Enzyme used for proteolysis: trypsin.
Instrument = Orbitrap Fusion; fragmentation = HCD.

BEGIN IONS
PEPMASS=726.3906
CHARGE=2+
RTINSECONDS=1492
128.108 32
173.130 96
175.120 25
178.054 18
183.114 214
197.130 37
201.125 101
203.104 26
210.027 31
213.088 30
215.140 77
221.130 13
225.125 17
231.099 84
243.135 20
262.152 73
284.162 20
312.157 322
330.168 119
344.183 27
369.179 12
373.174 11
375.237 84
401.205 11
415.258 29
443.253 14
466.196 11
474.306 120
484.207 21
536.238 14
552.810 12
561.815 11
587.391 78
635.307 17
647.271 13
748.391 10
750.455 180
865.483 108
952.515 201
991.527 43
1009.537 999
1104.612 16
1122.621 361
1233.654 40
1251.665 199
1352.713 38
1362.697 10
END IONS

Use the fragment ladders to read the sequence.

A precursor at m/z 726.3906 with charge 2+ means a neutral mass of 1450.767 Da.

y ions read from the C-terminal end; the starting point is water plus a proton (19.018):
y1 175.120: +156.102 = R
y2 262.152: +87.032 = S
y3 375.237: +113.085 = L/I
y4 474.306: +99.069 = V
y5 587.391: +113.085 = L/I
y6 750.455: +163.064 = Y
y7 865.483: +115.028 = D
y8 952.515: +87.032 = S
y9 1009.537: +57.022 = G
y10 1122.621: +113.084 = L/I
y11 1251.665: +129.044 = E
y12 1352.713: +101.048 = T
Subtract the last y ion from the whole peptide (MH+): 99.06 = V

b series from the N-terminal end, starting value H+ (1.007):
b2 201.125: +200.118 = perhaps L/I + S, or T + V (order unknown)
b3 330.168: +129.043 = E
b4 443.253: +113.085 = L/I

The peptide that matches is VTEIGSDYIVISR, with a calculated mass of 1450.767 Da. Caveat: nothing in these steps tells L from I.

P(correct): 99%
Annotated peaks:
* 173.130 = a2
* 175.120 = y1
* 183.114 = b2-H2O
* 201.125 = b2
* 203.104 = internal-TE-CO
* 213.088 = internal-TE-H2O
* 215.140 = internal-EI-CO
* 225.125 = internal-EI-H2O
* 231.099 = internal-TE
* 243.135 = internal-EI
* 262.152 = y2
* 312.157 = b3-H2O
* 330.168 = b3
* 344.183 = internal-TEI
* 373.174 = internal-IGSD
* 375.237 = y3
* 401.205 = internal-TEIG
* 415.258 = a4
* 443.253 = b4
* 474.306 = y4
* 552.810 = y10-H2O++
* 561.815 = y10++
* 587.391 = y5
* 750.455 = y6
* 865.483 = y7
* 952.515 = y8
* 991.527 = y9-H2O
* 1009.537 = y9
* 1104.612 = y10-H2O
* 1122.621 = y10
* 1233.654 = y11-H2O
* 1251.665 = y11
* 1352.713 = y12